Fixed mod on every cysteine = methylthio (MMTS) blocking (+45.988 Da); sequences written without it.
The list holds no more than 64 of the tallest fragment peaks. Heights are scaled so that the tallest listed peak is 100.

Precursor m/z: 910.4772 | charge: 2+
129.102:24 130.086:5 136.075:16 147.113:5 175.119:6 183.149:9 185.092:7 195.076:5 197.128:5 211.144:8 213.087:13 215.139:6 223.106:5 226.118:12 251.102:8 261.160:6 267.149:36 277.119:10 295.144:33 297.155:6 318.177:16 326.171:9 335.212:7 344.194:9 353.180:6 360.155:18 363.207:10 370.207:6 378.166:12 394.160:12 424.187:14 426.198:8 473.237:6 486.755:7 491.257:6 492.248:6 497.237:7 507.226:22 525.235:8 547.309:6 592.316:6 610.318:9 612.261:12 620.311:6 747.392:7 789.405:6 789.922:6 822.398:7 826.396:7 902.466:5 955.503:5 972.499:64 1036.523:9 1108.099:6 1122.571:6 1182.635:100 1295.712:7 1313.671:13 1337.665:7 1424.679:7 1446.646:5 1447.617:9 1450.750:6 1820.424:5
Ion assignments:
y(1)-H2O	129.102
y(1)-NH3	130.086
y(1)	147.113
int LP-CO	183.149
int TL-H2O	197.128
int LP	211.144
int TL	215.139
int PQ	226.118
a(2)	267.149
int FE	277.119
b(2)	295.144
int PQA	297.155
int FET-H2O	360.155
int FET	378.166
b(3)	424.187
int PQAE	426.198
y(9)++	486.755
a(4)	497.237
b(4)-H2O	507.226
b(4)	525.235
y(5)	547.309
int PQAEAD	612.261
b(5)-H2O	620.311
y(7)	747.392
y(9)	972.499
y(11)	1182.635
y(12)	1295.712
Suggested sequence: FFETLPIPQAEADTLK 0.99
Modifications: none; Calculated monoisotopic mass: 1818.9404 Da; Precursor mass error: -0.3 ppm; Matched intensity: 62%; Source protein: Uncharacterized protein LOC103514623 (LOC103514623, A0A3Q0J9F2); Species: Diaphorina citri; Residues the ladder does not order: P6-I7, P8-Q9, A10-E11, A12-L15

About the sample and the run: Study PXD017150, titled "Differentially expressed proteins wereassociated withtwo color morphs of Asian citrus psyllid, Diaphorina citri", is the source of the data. Sampled organism(s): Diaphorina citri. enzyme=trypsin. Instrument for these spectra: Q Exactive.